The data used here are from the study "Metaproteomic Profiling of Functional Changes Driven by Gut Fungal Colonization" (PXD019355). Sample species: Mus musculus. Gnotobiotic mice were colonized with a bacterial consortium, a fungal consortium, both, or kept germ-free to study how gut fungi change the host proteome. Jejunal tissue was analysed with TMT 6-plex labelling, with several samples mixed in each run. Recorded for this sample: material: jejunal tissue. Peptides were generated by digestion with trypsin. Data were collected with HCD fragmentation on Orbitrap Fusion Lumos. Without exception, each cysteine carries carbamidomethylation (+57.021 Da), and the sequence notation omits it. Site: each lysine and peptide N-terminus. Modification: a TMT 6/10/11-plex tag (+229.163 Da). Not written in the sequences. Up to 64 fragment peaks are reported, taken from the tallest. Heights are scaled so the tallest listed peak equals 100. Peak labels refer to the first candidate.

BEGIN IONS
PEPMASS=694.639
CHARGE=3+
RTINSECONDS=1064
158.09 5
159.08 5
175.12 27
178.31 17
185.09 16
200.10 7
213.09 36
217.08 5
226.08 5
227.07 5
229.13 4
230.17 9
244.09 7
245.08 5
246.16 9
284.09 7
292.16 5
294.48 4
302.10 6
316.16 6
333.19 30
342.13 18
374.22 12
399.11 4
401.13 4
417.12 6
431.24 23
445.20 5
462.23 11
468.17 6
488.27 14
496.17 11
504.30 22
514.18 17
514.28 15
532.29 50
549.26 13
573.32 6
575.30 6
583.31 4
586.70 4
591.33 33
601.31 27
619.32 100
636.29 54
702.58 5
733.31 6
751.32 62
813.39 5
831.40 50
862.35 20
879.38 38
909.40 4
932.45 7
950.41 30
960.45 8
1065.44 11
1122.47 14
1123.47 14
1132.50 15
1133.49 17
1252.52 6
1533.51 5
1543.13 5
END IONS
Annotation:
m/z 158.09: y1-NH3
m/z 159.08: GT internal
m/z 175.12: y1
m/z 185.09: SP internal
m/z 200.10: AQ internal
m/z 213.09: PD internal
m/z 217.08: SE internal
m/z 227.07: DE-H2O internal
m/z 229.13: y2-NH3
m/z 230.17: whole tag
m/z 244.09: QD internal
m/z 245.08: DE internal
m/z 246.16: y2
m/z 284.09: DEG-H2O internal
m/z 302.10: DEG internal
m/z 316.16: y3-NH3
m/z 333.19: y3
m/z 342.13: PDE internal
m/z 374.22: b2
m/z 417.12: DEGD internal
m/z 431.24: b3
m/z 445.20: y4-NH3
m/z 462.23: y4
m/z 504.30: a4
m/z 514.18: PDEGD internal
m/z 514.28: b4-H2O
m/z 532.29: b4
m/z 549.26: y5
m/z 591.33: a5
m/z 601.31: b5-H2O
m/z 619.32: b5
m/z 636.29: y6
m/z 733.31: y7-H2O
m/z 751.32: y7
m/z 813.39: b7-H2O
m/z 831.40: b7
m/z 862.35: y8-NH3
m/z 879.38: y8
m/z 932.45: a8
m/z 950.41: y9
m/z 960.45: b8
m/z 1065.44: y10
m/z 1122.47: y11
m/z 1123.47: y11+i
m/z 1132.50: b10
m/z 1133.49: b10+i
Top candidate: GSGTSPDEGDAQDSSESAR
Assignment confidence: 0.99
Modifications: only the fixed ones
Chemical formula: C77[13C]4H129N24[15N]O39
Monoisotopic mass: 2080.8984 Da
Protein match: Epiplakin (Eppk1, Q8R0W0)
Observed mass: 2080.895 Da
Order not fixed by the main ion series: G1-S2, P6-D7